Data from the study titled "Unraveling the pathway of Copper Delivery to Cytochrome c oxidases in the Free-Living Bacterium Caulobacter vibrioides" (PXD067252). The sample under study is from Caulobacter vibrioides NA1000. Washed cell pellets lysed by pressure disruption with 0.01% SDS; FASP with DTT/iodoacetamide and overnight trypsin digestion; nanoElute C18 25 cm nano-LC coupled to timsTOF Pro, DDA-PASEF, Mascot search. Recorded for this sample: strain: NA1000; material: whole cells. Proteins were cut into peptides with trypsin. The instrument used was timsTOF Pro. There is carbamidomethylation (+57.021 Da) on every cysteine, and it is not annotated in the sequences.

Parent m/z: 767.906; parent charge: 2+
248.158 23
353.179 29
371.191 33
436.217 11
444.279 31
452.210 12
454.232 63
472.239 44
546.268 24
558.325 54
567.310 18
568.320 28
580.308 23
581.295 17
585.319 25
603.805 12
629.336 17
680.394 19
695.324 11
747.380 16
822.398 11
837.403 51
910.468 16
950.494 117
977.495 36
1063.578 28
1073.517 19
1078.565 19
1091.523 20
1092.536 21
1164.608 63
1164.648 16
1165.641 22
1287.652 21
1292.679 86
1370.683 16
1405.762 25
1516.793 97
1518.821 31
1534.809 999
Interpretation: EIQTILAADNPVTK, carrying a sodium ion in place of a proton (+21.982 Da) at an undetermined site
How sure: fairly confident
Protein: N-succinylarginine dihydrolase 1 (astB1, Q9AAL4)
Protein positions: 324-337
Matched peaks: 248.158 y2 | 444.279 y4 | 558.325 y5 | 695.324 y6 | 837.403 y8 | 950.494 y9 | 1063.578 y10 | 1164.608 y11 | 1292.679 y12 | 1405.762 y13 | 371.191 b3 | 472.239 b4 | 585.319 b5 | 977.495 b9 | 1091.523 b10 | 1287.652 b12 | 353.179 b3-H2O | 454.232 b4-H2O | 567.310 b5-H2O | 680.394 b6-H2O | 1073.517 b10-H2O | 1370.683 b13-H2O | 1534.809 p